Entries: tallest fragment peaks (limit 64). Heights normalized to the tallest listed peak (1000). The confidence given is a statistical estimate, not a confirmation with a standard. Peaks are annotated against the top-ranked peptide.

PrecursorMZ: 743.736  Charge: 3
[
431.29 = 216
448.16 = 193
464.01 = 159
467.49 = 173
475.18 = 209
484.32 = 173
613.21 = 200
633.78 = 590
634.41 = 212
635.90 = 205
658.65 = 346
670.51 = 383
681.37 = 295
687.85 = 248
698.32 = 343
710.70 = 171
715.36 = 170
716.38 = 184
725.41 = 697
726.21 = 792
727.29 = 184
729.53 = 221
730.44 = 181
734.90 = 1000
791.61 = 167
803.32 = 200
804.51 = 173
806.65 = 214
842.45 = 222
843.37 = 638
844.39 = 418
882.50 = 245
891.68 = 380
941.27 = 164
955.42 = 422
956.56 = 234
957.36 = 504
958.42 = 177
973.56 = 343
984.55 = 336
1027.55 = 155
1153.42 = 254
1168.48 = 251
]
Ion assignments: 448.16: y3 +WSR, 687.85: y11^2, 843.37: y14^2 +PIT, 464.01: b9^2, 633.78: b12^2 +VQI, 698.32: b13^2 +E, 791.61: b14^2 +W, 891.68: b16^2 +SL, 984.55: b17^2 +W, 431.29: y3-17, 729.53: y12-18^2, 882.50: b16-18^2
Proposed peptide: AHVVHPITAVQIEWSLWSR [99%]
PTMs: none
Matched intensity: 29%
Bond coverage: 8 of 18
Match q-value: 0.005
From protein: Probable aldo-keto reductase 3 (Os04g0339400, Q7XQ45)
Residues: 178-196
Precursor neutral mass: 2228.186 Da
Residues the ladder does not order: A1-H5, P6-T8, V10-I12, S15-L16, S18-R19

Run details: The sample originates from Oryza sativa. The peptides come from proteins digested with trypsin. MS used: LTQ Orbitrap. Low-resolution MS/MS; allow 0.5 m/z on fragment masses.